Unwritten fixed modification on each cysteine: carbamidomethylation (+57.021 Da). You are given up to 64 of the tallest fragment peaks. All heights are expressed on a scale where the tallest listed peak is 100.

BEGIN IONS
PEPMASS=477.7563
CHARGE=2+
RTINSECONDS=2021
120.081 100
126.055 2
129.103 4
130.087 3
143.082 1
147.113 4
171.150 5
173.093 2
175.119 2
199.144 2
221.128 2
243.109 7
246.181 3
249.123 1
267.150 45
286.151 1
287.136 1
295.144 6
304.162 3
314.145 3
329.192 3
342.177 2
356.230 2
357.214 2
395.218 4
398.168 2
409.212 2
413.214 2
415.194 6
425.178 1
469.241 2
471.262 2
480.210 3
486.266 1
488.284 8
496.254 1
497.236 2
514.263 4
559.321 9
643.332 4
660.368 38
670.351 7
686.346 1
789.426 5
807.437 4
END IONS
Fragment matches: y1+ +K (147.11), y2+ +V (246.18), y4+ +NQ (488.28), y5+ +A (559.32), y6+ +T (660.37), y7+ +F (807.44), b2+ +FF (295.14), y1-H2O+ (129.10), y1-NH3+ (130.09), y3-H2O+ (356.23), y3-NH3+ (357.21), y4-NH3+ (471.26), y7-H2O+ (789.43), y7-H2O++ (395.22), a2+ (267.15), precursor-NH3++ (469.24), TA internal (173.09), FT-CO internal (221.13), NQ internal (243.11), FT internal (249.12), TAN internal (287.14), ANQ internal (314.15), NQV internal (342.18), ANQV internal (413.21), TANQ internal (415.19), imm(F) (120.08)
Putative IDs:
* FFTANQVK - secure, 99%
Theoretical neutral mass: 953.4971 Da
Protein's organism: Homo sapiens
Stretches of unproven order: N5-Q6

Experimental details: The biological source of the sample is Homo sapiens. Precursor fragmentation: HCD.